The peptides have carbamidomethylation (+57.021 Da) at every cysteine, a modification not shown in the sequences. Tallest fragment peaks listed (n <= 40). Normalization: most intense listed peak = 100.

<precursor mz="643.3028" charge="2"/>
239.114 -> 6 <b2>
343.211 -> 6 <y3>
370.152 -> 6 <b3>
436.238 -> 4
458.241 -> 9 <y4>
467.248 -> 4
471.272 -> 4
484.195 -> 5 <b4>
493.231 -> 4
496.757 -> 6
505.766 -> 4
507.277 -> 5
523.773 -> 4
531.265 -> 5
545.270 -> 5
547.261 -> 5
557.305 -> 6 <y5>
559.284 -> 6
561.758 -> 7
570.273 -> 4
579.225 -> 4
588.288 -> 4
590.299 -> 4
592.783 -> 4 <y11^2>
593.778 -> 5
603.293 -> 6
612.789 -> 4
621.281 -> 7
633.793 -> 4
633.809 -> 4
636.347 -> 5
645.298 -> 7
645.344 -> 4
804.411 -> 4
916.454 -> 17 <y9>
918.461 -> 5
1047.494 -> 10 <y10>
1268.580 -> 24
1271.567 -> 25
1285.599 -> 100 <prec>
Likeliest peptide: THMNASSVDAPR [firm]
Mods: none
Monoisotopic mass: 1284.5881 Da
Mass error: +2.3 ppm
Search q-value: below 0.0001
Protein: Flavin reductase like domain-containing protein (BruAb1_1073, Q57D68)
Location: 86-97
Taxon: Brucella abortus
Precursor neutral mass: 1284.591 Da

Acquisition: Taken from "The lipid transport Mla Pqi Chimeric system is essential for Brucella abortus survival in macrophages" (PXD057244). Organism of origin: Brucella abortus. Recorded for this sample: material: cell lysate; extract: Strep-tag affinity pull-down of MpcA (MagStrep XT beads). enzyme=trypsin. MS/MS acquired on timsTOF Pro.